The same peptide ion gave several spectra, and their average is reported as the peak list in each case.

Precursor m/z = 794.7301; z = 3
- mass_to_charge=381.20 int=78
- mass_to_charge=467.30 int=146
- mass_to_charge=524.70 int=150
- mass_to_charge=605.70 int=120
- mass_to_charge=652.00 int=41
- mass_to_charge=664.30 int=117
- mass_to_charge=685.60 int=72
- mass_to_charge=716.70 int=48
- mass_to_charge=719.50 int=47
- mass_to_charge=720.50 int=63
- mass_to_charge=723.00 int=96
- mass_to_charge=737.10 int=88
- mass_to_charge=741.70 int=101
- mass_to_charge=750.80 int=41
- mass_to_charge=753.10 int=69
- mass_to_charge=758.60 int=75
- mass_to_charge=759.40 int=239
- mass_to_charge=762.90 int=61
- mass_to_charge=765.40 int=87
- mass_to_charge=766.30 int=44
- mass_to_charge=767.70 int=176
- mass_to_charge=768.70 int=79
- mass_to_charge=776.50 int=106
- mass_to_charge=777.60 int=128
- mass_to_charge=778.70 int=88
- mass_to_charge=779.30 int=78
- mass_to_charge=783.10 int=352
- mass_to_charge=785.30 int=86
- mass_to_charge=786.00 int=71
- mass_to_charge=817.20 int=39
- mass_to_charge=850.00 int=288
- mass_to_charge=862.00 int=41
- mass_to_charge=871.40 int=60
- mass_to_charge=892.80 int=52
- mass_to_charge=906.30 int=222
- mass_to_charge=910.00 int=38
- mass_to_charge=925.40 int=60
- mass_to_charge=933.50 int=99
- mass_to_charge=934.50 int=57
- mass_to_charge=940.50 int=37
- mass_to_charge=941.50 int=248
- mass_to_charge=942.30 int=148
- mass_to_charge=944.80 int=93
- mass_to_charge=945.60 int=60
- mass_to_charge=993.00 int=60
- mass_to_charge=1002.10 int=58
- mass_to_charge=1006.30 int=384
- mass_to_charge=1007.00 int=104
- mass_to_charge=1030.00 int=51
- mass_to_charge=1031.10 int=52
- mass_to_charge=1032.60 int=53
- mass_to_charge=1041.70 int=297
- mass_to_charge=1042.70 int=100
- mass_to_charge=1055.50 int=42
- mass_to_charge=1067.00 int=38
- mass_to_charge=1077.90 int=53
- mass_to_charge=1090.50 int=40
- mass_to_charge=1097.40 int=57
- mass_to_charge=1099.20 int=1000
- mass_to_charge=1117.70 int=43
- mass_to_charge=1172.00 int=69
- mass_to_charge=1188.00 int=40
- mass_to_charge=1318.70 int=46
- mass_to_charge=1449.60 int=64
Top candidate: GQDAEAIIM(ox)QVYNPGDGIIPHK
Estimated probability: 0.99
Lower-ranked matches: none in contention
PTMs: oxidation on M9; Chemical formula: C104H164N28O34S; Calculated mass: 2381.1685 Da; Share of listed intensity explained: 45%; Backbone bonds with an ion: 13 of 21; Protein: Uncharacterized protein P8A3.02c (SPAP8A3.02c, Q9UT12); Position in protein: 112-133; Species: Schizosaccharomyces pombe; Order not shown by the fragments: G1-Q2, I7-M9, Q10-V11, P14-G15, G17-I18, P20-K22
Identified fragments:
381.20  y3
664.30  y6
779.30  y7
933.50  y9
467.30  y9++
524.70  y10++
605.70  y11++
719.50  y13++
906.30  y16++
941.50  y17++
1006.30  y18++
1041.70  y19++
1099.20  y20++
1449.60  b13
944.80  b18++
1055.50  b10-H2O
934.50  y9 iso1

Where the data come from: The sample under study is from Schizosaccharomyces pombe. Fragmentation type: CID. Fragment m/z values are accurate only to about 0.5.